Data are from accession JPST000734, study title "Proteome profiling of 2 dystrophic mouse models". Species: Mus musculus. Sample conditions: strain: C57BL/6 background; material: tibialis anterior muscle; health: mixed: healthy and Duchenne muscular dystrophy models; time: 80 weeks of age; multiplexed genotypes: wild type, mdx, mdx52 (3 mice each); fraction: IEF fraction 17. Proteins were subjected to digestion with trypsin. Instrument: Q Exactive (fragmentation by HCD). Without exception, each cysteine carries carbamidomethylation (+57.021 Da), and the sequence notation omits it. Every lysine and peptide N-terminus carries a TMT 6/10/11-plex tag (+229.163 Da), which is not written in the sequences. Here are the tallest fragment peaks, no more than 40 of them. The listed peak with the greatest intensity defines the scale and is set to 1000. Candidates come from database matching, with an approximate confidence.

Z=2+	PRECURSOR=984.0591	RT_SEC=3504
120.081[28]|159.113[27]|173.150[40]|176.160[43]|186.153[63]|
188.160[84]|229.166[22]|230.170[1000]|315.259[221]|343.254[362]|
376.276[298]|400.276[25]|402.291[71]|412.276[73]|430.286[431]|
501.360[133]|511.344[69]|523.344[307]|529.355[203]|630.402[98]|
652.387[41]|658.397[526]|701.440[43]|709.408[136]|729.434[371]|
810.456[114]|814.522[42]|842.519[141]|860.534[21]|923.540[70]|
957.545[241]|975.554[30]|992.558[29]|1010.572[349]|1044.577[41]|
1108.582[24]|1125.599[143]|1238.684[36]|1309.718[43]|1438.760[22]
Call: LSVEALN(deam)SLTGEFK
Probability correct: 0.99
Other contenders: none in contention
Modifications: deamidation on N7
Molecular formula: C83[13C]8H149N17[15N]2O28
Monoisotopic mass: 1966.1029 Da
Precursor mass error: +0.4 ppm
Matched intensity: 95%
Cleavages seen: 13 of 13
From protein: Creatine kinase M-type (Ckm, P07310)
Position in protein: 157-170
Taxon: Mus musculus
Ion assignments: Imm-F at 120.081; whole tag at 230.170; a1 at 315.259; b1 at 343.254; y1 at 376.276; a2 at 402.291; b2-H2O at 412.276; b2 at 430.286; a3 at 501.360; b3-H2O at 511.344; y2 at 523.344; b3 at 529.355; a4 at 630.402; y3 at 652.387; b4 at 658.397; a5 at 701.440; y4 at 709.408; b5 at 729.434; y5 at 810.456; a6 at 814.522; b6 at 842.519; y6 at 923.540; b7 at 957.545; parent-NH3++ at 975.554; y7-H2O at 992.558; y7 at 1010.572; b8 at 1044.577; y8-NH3 at 1108.582; y8 at 1125.599; y9 at 1238.684; y10 at 1309.718; y11 at 1438.760